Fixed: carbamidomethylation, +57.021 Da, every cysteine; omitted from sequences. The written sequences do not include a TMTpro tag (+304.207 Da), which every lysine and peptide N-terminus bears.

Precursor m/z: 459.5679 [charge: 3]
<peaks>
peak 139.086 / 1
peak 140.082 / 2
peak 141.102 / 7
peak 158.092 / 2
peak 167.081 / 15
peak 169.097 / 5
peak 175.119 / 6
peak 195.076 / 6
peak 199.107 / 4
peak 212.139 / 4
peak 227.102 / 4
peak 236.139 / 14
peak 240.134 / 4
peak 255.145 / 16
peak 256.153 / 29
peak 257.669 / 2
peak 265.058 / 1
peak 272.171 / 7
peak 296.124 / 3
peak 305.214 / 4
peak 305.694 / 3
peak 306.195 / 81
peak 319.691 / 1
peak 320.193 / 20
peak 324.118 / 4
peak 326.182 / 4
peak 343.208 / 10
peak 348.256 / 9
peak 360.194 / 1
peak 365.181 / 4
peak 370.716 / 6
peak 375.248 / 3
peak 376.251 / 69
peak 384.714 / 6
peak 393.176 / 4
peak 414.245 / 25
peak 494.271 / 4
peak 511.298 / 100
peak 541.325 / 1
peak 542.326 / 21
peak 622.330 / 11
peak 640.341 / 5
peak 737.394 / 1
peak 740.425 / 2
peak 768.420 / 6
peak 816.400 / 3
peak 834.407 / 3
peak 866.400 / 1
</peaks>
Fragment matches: 511.298 is y5, 376.251 is b1, 256.153 is y5++, 414.245 is y4, 542.326 is b3-H3PO4, 255.145 is y2-NH3, 622.330 is y6-H2O, 343.208 is y3, 348.256 is a1, 272.171 is y2, 141.102 is int(PA-CO), 175.119 is y1, 768.420 is b5-H3PO4, 169.097 is int(PA), 640.341 is y6, 227.102 is int(PE), 305.214 is whole tag, 199.107 is int(PE-CO), 240.134 is int(PAA), 494.271 is y5-NH3, 326.182 is y3-NH3, 158.092 is y1-NH3, 737.394 is y7, 866.400 is b5, 265.058 is int(PS[Phospho]), 360.194 is y7-H2O++
Candidate peptides:
#1 APS[Phospho]PEPAAPR, firm, 99%
Modifications: phosphorylation on S3
Chemical formula: C51[13C]7H95N14[15N]2O20P
Calculated monoisotopic mass: 1375.6822 Da
Explained intensity: 66%
Source protein: B-cell lymphoma 3 protein (BCL3, P20749)
Position in protein: 39-48
Species: Homo sapiens
Measured neutral mass: 1375.682 Da
Residues whose order the peaks leave open: P2-S3

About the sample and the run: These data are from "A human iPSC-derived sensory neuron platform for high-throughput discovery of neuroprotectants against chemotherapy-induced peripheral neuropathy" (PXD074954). The material is from Homo sapiens. Recorded for this sample: run type: fraction series; extract: Fe-NTA phosphopeptide enrichment; fraction: 7. For digestion, trypsin was used. Recorded with HCD fragmentation (instrument: Orbitrap Ascend).